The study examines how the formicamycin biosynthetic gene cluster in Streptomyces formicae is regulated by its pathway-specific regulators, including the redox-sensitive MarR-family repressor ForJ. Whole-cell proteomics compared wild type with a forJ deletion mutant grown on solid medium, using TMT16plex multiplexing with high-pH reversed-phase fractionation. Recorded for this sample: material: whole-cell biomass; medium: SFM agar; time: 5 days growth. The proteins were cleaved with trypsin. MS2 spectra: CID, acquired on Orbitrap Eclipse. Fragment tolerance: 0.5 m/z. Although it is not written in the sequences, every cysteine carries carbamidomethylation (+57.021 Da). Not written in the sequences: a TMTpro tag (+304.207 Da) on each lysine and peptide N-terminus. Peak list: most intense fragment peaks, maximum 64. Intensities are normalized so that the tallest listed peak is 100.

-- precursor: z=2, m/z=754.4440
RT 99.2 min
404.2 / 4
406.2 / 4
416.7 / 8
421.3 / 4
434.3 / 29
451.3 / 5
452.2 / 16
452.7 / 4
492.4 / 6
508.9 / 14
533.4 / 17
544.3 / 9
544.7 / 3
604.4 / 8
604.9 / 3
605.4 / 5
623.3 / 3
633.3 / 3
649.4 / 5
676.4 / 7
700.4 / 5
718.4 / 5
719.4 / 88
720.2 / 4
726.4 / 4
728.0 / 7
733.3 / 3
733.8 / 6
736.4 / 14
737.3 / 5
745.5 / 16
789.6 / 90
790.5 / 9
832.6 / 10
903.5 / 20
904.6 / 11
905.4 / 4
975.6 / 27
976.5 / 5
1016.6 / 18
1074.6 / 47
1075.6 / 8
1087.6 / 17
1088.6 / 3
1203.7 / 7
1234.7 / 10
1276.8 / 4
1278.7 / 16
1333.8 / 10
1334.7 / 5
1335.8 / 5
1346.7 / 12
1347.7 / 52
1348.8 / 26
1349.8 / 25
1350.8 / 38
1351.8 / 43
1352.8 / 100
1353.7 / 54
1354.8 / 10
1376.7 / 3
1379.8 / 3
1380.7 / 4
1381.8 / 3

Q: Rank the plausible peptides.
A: EVADLALAFVR
ID confidence: 99%

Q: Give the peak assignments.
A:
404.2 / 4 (y3-NH3)
406.2 / 4 (a1)
416.7 / 8 (?)
421.3 / 4 (y3)
434.3 / 29 (b1)
451.3 / 5 (?)
452.2 / 16 (?)
452.7 / 4 (?)
492.4 / 6 (y4)
508.9 / 14 (?)
533.4 / 17 (b2)
544.3 / 9 (?)
544.7 / 3 (?)
604.4 / 8 (b3)
604.9 / 3 (?)
605.4 / 5 (?)
623.3 / 3 (?)
633.3 / 3 (?)
649.4 / 5 (?)
676.4 / 7 (y6)
700.4 / 5 (?)
718.4 / 5 (?)
719.4 / 88 (b4)
720.2 / 4 (b4 13C)
726.4 / 4 (?)
728.0 / 7 (?)
733.3 / 3 (?)
733.8 / 6 (?)
736.4 / 14 (?)
737.3 / 5 (?)
745.5 / 16 (precursor-H2O++)
789.6 / 90 (y7)
790.5 / 9 (y7 13C)
832.6 / 10 (b5)
903.5 / 20 (b6)
904.6 / 11 (y8)
905.4 / 4 (y8 13C)
975.6 / 27 (y9)
976.5 / 5 (y9 13C)
1016.6 / 18 (b7)
1074.6 / 47 (y10)
1075.6 / 8 (y10 13C)
1087.6 / 17 (b8)
1088.6 / 3 (b8 13C)
1203.7 / 7 (?)
1234.7 / 10 (b9)
1276.8 / 4 (?)
1278.7 / 16 (?)
1333.8 / 10 (b10)
1334.7 / 5 (b10 13C)
1335.8 / 5 (?)
1346.7 / 12 (?)
1347.7 / 52 (?)
1348.8 / 26 (?)
1349.8 / 25 (?)
1350.8 / 38 (?)
1351.8 / 43 (?)
1352.8 / 100 (?)
1353.7 / 54 (?)
1354.8 / 10 (?)
1376.7 / 3 (?)
1379.8 / 3 (?)
1380.7 / 4 (?)
1381.8 / 3 (?)